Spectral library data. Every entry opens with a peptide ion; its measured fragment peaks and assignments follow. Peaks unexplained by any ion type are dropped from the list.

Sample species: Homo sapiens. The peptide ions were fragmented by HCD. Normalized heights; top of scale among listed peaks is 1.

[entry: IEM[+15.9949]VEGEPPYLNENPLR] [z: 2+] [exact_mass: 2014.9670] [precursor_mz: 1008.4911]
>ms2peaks
m/z 175.119; height 0.133; ion y_1
m/z 215.140; height 0.028; ion a_2
m/z 219.117; height 0.070; ion M[+15.9949]V-CO internal
m/z 229.120; height 0.030; ion VE internal
m/z 243.134; height 0.068; ion b_2
m/z 247.112; height 0.080; ion M[+15.9949]V internal
m/z 259.076; height 0.021; ion EM[+15.9949]-H2O internal
m/z 271.179; height 0.024; ion y_2-NH3
m/z 277.086; height 0.067; ion EM[+15.9949] internal
m/z 288.205; height 0.029; ion y_2
m/z 316.116; height 0.022; ion EGE internal
m/z 326.174; height 0.022; ion b_3-CH4SO
m/z 358.145; height 0.032; ion EM[+15.9949]V-H2O internal
m/z 372.161; height 0.041; ion b_3-H2O
m/z 376.155; height 0.070; ion EM[+15.9949]V internal
m/z 385.255; height 0.056; ion y_3
m/z 390.170; height 0.203; ion b_3
m/z 461.245; height 0.044; ion a_4
m/z 471.262; height 0.025; ion PPYL internal
m/z 489.239; height 0.058; ion b_4
m/z 499.297; height 0.072; ion y_4
m/z 505.197; height 0.023; ion EM[+15.9949]VE internal
m/z 606.822; height 0.110; ion y_10++
m/z 628.346; height 0.022; ion y_5
m/z 740.349; height 0.031; ion b_7-CH4SO
m/z 742.383; height 0.054; ion y_6
m/z 855.470; height 0.047; ion y_7
m/z 1018.534; height 0.030; ion y_8
m/z 1115.584; height 0.094; ion y_9
m/z 1194.623; height 0.020; ion y_10-H2O
m/z 1195.605; height 0.061; ion y_10-NH3
m/z 1212.638; height 1.000; ion y_10
m/z 1341.678; height 0.039; ion y_11
m/z 1398.702; height 0.335; ion y_12
m/z 1527.746; height 0.190; ion y_13
m/z 1626.817; height 0.088; ion y_14
ID confidence: confident, 99%

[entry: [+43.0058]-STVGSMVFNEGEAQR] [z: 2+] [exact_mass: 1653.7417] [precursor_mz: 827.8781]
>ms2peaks
m/z 120.081; height 0.210; ion imm(F)
m/z 158.092; height 0.044; ion y_1-NH3
m/z 173.128; height 0.131; ion TV-CO internal
m/z 175.119; height 0.500; ion y_1
m/z 201.123; height 0.056; ion TV internal
m/z 214.082; height 0.847; ion b_2-H2O
m/z 232.093; height 0.146; ion b_2
m/z 286.151; height 0.047; ion y_2-NH3
m/z 303.176; height 0.198; ion y_2
m/z 313.149; height 0.383; ion b_3-H2O
m/z 331.160; height 0.440; ion b_3
m/z 374.213; height 0.324; ion y_3
m/z 375.171; height 0.064; ion VGSM internal
m/z 388.181; height 0.301; ion b_4
m/z 457.204; height 0.425; ion b_5-H2O
m/z 475.214; height 0.164; ion b_5
m/z 560.280; height 0.480; ion y_5
m/z 588.248; height 0.126; ion b_6-H2O
m/z 689.320; height 0.227; ion y_6
m/z 803.362; height 0.355; ion y_7
m/z 933.401; height 0.059; ion y_8-NH3
m/z 950.431; height 1.000; ion y_8
m/z 1032.470; height 0.038; ion y_9-NH3
m/z 1049.498; height 0.608; ion y_9
m/z 1180.540; height 0.256; ion y_10
m/z 1267.570; height 0.211; ion y_11
m/z 1306.581; height 0.043; ion y_12-H2O
m/z 1307.579; height 0.048; ion y_12-H2O M+1
m/z 1324.595; height 0.599; ion y_12
ID confidence: confident, 99%